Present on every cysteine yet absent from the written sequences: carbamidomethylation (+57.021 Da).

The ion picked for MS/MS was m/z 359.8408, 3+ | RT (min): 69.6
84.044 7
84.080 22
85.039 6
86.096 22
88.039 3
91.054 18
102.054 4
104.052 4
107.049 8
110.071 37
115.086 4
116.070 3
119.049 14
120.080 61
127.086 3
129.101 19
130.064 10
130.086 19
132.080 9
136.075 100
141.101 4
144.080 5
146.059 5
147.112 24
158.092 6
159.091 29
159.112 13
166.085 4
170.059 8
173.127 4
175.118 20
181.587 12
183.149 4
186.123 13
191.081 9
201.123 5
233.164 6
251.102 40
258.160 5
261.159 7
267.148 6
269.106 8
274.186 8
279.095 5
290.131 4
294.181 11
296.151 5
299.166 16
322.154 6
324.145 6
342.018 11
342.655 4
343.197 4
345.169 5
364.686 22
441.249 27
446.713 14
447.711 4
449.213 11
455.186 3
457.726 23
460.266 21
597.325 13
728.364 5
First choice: YWMHWVR (firm)
Calculated monoisotopic mass: 1076.5014 Da; Cleavages seen: 6 of 6; Precursor neutral mass: 1076.501 Da; Peptide ends: one end was not made by the enzyme; Order taken from the database: none
Interpreted peaks: 104.052: Imm-M, 110.071: Imm-H, 136.075: Imm-Y, 158.092: y1-NH3+, 159.091: Imm-W, 175.118: y1+, 274.186: y2+, 299.166: y4++, 322.154: a2+, 364.686: y5++, 449.213: y6-NH3++, 455.186: int. WMH, 457.726: y6++, 460.266: y3+, 597.325: y4+, 728.364: y5+

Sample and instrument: Biological source: Homo sapiens. Experimental condition: material: sural nerve tissue, fresh frozen; extract: RIPA buffer then 8 M urea, Bullet Blender; dose: 4700 µg tissue. Digested with trypsin. Acquisition details: instrument Orbitrap Eclipse, fragmentation HCD.